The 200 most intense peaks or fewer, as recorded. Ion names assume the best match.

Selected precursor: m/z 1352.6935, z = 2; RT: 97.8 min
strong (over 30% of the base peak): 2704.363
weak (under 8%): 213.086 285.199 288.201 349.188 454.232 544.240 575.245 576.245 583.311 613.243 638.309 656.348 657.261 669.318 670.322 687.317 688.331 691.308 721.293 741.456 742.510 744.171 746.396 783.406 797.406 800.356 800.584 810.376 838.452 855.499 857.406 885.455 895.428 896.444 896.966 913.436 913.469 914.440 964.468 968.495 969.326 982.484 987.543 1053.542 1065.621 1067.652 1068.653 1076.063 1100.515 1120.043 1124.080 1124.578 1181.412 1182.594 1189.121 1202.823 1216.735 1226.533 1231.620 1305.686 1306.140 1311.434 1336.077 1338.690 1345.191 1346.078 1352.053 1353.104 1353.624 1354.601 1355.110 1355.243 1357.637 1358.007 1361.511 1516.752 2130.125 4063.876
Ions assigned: [(288.201, "y2"), (575.245, "b5"), (741.456, "y7"), (800.356, "b7"), (855.499, "y8"), (885.455, "a8"), (895.428, "b8-H2O"), (913.436, "b8"), (914.440, "b8+i"), (1067.652, "y10"), (1068.653, "y10+i"), (2130.125, "y19")]
Hits: {"LMSQDPQLPSDFMFVINPVTGVIR": 0.60}
Observed mass: 2703.372 Da

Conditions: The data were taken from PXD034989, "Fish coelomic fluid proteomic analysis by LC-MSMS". Proteolysis: trypsin. MS used: timsTOF Pro.